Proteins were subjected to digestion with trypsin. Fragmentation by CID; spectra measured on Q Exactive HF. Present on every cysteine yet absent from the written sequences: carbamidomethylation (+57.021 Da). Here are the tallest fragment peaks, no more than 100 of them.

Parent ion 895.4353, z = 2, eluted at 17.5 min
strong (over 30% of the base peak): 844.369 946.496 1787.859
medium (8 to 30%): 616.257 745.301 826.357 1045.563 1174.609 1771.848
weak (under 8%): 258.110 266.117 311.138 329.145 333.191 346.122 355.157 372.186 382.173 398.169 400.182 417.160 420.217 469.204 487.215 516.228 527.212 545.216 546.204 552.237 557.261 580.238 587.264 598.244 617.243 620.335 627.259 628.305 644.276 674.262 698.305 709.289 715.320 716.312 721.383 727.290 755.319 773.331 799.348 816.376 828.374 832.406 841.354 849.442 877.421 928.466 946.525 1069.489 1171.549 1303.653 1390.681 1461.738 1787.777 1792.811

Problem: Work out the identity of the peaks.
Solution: 333.191 (y3), 420.217 (y4), 620.335 (y6), 721.383 (y7), 849.442 (y8), 946.496 (y9), 1045.563 (y10), 1174.609 (y11), 1303.653 (y12), 1390.681 (y13), 329.145 (b4), 400.182 (b5), 487.215 (b6), 616.257 (b7), 745.301 (b8), 844.369 (b9), 1069.489 (b11), 311.138 (b4-H2O), 382.173 (b5-H2O), 469.204 (b6-H2O), 598.244 (b7-H2O), 727.290 (b8-H2O), 826.357 (b9-H2O), 372.186 (a5), 816.376 (a9), 258.110 (int(GAE)), 346.122 (int(SEE)), 417.160 (int(EASE))

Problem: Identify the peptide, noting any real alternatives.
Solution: AGAEASEEVPQTSLSSAR
Confidence in the match: 99%

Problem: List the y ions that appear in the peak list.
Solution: y3, y4, y6, y7, y8, y9, y10, y11, y12 and y13.

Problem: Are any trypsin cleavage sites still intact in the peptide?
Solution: No site was missed.

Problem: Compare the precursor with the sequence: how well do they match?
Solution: Since the calculated m/z is 895.4318, the error works out to +3.9 ppm.